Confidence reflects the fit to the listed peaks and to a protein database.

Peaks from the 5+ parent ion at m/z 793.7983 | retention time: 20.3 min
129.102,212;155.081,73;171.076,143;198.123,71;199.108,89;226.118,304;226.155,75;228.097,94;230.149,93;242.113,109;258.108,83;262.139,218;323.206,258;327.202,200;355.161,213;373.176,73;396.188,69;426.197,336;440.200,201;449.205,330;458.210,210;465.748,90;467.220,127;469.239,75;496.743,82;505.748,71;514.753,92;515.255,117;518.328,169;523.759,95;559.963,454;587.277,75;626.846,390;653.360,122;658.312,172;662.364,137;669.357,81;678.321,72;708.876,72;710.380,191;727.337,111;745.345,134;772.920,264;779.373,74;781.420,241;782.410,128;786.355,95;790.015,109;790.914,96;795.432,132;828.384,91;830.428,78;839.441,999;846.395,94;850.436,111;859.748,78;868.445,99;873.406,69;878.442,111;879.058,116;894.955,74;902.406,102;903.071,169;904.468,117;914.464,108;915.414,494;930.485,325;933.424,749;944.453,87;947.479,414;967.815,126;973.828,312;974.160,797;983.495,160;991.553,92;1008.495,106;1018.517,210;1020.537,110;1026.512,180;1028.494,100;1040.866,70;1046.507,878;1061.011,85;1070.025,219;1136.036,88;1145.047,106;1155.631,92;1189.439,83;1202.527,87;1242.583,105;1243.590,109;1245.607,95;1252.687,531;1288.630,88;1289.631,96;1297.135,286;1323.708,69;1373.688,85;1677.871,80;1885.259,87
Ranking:
1. ATREEASTSLPTKPTQGASSASEPQEAPPKPAEDKKKD 0.99
PTMs: none | Calculated monoisotopic mass: 3963.9661 Da | Backbone bonds with an ion: 19 of 37 | From protein: Putative lipid scramblase CLPTM1 (CLPTM1, O96005) | Protein's organism: Homo sapiens
Peaks accounted for:
* 155.081 = b2-H2O
* 198.123 = PQ-CO internal
* 199.108 = PT internal
* 226.118 = PQ internal
* 226.155 = KP internal
* 230.149 = TK internal
* 258.108 = QE internal
* 262.139 = y2
* 323.206 = PPK internal
* 327.202 = PTK internal
* 355.161 = EPQ internal
* 373.176 = b7++
* 426.197 = PQEA internal
* 458.210 = b9-H2O++
* 465.748 = y8++
* 467.220 = b9++
* 514.753 = b10-H2O++
* 515.255 = b10-H2O++ isotope
* 518.328 = y4
* 523.759 = b10++
* 559.963 = y15+++
* 587.277 = b5
* 626.846 = y11++
* 653.360 = y12-H2O++
* 658.312 = b6
* 662.364 = y12++
* 669.357 = PAEDKK internal
* 727.337 = b7-H2O
* 745.345 = b7
* 790.914 = y14++
* 828.384 = b8-H2O
* 830.428 = y15-H2O++
* 839.441 = y15++
* 846.395 = b8
* 878.442 = b17++
* 894.955 = y16-H2O++
* 915.414 = b9-H2O
* 930.485 = y8
* 933.424 = b9
* 947.479 = y17++
* 973.828 = y28+++
* 974.160 = y28+++ isotope
* 1018.517 = a10
* 1026.512 = y19++
* 1028.494 = b10-H2O
* 1046.507 = b10
* 1070.025 = y20++
* 1136.036 = b23-NH3++
* 1155.631 = y10
* 1252.687 = y11
* 1288.630 = y25-NH3++
* 1297.135 = y25++
* 1677.871 = y15

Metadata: The sample derives from Homo sapiens. Experimental condition: clinical group: histologically normal; time: fetal; material: testis; extract: basic reversed-phase peptide fractionation; method: basic reversed-phase fractionation, LTQ Orbitrap Elite; fraction: 08. The data were collected using HCD fragmentation.